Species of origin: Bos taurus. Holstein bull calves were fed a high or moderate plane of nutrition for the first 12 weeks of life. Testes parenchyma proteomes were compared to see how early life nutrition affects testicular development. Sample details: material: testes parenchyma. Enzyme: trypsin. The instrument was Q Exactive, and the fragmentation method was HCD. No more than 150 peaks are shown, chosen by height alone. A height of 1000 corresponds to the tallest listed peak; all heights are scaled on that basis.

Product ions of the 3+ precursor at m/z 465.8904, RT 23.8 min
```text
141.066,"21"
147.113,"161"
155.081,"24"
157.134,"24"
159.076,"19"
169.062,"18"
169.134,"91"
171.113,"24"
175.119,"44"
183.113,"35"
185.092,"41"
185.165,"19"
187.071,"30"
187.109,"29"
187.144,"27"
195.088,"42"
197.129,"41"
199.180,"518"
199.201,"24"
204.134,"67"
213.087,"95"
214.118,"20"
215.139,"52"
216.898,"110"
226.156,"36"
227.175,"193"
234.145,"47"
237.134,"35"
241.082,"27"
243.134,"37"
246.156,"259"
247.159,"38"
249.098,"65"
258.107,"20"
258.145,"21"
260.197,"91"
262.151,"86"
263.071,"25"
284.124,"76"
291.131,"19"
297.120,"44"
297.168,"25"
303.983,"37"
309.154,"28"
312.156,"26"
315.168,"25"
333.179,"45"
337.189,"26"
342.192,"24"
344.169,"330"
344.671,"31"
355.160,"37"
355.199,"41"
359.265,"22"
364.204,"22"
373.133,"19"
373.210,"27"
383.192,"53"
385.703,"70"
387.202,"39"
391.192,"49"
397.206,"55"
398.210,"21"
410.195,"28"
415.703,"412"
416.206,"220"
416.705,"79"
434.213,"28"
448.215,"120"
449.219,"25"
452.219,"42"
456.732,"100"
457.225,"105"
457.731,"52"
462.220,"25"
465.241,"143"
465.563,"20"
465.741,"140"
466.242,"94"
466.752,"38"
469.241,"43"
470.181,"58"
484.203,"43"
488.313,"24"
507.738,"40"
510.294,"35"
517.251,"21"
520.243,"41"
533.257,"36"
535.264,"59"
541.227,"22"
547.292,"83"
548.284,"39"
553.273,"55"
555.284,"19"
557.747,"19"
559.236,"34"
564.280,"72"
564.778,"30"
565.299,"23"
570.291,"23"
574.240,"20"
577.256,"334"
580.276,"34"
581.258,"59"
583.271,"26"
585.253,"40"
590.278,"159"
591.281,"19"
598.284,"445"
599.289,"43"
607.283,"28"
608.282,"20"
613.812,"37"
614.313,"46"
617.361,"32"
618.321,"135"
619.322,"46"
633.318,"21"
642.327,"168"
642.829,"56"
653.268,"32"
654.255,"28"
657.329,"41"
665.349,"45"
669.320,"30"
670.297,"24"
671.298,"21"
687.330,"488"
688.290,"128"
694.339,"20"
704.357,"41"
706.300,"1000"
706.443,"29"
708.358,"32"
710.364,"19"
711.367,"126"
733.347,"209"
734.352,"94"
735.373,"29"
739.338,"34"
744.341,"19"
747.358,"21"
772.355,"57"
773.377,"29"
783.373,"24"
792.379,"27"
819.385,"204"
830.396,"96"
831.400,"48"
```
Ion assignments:
y(1) +K: 147.113
y(2) +S: 234.145
y(3) +Y: 397.206
y(4) +I: 510.294
y(5) +M(ox): 657.329
y(6) +D: 772.355
b(2) +VH: 237.134
b(6): 553.273
b(8) +AD: 739.338
y(6)-CH4SO: 708.358
b(5)-H2O: 434.213
b(6)-H2O: 535.264
y(3)+i: 398.210
Suggested sequence: VHGGTTADM(ox)IYSK 90%
Molecular formula: C59H94N16O21S; Calculated monoisotopic mass: 1394.6500 Da; Bond coverage: 8 of 12; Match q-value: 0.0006; Protein match: E3 ubiquitin-protein ligase RNF213 (LOC509283, A0A3Q1LV49); Protein positions: 2492-2504; Species: Bos taurus; Neutral mass: 1394.649 Da; Stretches of unproven order: V1-H2, G3-T6
Likely co-fragmented peptide: VPDAVSDAR (2+), giving y(1) 175.119, b(2) 197.129, y(2) 246.156, b(3) 312.156, b(4) 383.192, y(4) 448.215, y(6) 618.321, y(7) 733.347, y(8) 830.396